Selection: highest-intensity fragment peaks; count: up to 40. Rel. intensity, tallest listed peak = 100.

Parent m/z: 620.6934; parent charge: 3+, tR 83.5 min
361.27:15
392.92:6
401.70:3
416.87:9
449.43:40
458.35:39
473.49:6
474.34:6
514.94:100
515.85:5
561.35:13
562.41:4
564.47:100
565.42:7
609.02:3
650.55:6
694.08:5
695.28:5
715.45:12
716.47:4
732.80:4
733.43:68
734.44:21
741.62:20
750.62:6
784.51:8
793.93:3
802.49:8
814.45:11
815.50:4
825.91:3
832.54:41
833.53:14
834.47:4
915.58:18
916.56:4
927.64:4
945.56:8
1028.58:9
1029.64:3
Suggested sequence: (+229.16)-LTAAESLLVN(+0.98)GSISVR (0.90)
Mods: a TMT 6/10/11-plex tag on the N-terminus and deamidation on N10
Elemental formula: C78[13C]4H143N20[15N]O27
Monoisotopic mass: 1859.0567 Da
Mass error: +0.9 ppm
Intensity explained: 85%
Cleavages seen: 9 of 15
Observed mass: 1859.058 Da
Labelled peaks:
- 361.27: y3+
- 416.87: y8++
- 458.35: b7++
- 473.49: y9++
- 474.34: y4+
- 514.94: b8++
- 561.35: y5+
- 562.41: y5+ isotope
- 564.47: b9++
- 650.55: b11++
- 694.08: b12++
- 715.45: b5+
- 733.43: y7+
- 734.44: y7+ isotope
- 741.62: b13-H2O++
- 784.51: b6-H2O+
- 793.93: b14++
- 802.49: b6+
- 814.45: y8-H2O+
- 832.54: y8+
- 833.53: y8+ isotope
- 915.58: b7+
- 916.56: b7+ isotope
- 945.56: y9+
- 1028.58: b8+
- 1029.64: b8+ isotope

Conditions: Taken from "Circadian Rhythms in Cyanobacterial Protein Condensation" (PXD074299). Species of origin: Synechococcus elongatus PCC 7942 = FACHB-805. Recorded for this sample: strain: PCC 7942; time: dawn; extract: insoluble pellet fraction. The digestion used trypsin. For these measurements the instrument was Orbitrap Fusion Lumos and fragmentation was done by CID. Fragments were measured at unit resolution, so match them within 0.5 m/z.